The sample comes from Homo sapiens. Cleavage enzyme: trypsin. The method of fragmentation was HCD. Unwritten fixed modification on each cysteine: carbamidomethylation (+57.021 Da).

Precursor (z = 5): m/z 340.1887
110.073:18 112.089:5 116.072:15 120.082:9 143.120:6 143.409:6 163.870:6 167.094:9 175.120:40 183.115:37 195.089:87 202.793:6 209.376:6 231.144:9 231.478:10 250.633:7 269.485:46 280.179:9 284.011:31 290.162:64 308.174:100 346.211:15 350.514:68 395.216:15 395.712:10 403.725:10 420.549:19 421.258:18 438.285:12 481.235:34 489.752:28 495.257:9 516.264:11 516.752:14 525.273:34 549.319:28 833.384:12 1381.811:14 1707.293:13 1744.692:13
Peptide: HGILQVAGDDRFGRR [high]
Modified residues: none
Calculated monoisotopic mass: 1695.8917 Da
Precursor error: +9.0 ppm
Protein match: Rho GTPase-activating protein 8 (ARHGAP8, P85298)
Location: 20-34
Observed mass: 1695.907 Da
Order not shown by the fragments: H1-G2, G8-D9, R11-R14
Matched peaks:
m/z 175.120: y_1
m/z 346.211: y_5^2
m/z 231.144: y_5^3
m/z 403.725: y_6^2
m/z 269.485: y_6^3
m/z 489.752: y_8^2
m/z 525.273: y_9^2
m/z 350.514: y_9^3
m/z 195.089: b_2
m/z 308.174: b_3
m/z 421.258: b_4
m/z 549.319: b_5
m/z 395.216: y_6-17^2
m/z 481.235: y_8-17^2
m/z 516.264: y_9-18^2
m/z 516.752: y_9-17^2
m/z 290.162: b_3-18
m/z 167.094: a_2
m/z 280.179: a_3
m/z 110.073: Imm-H
m/z 112.089: Imm-R-17
m/z 120.082: Imm-F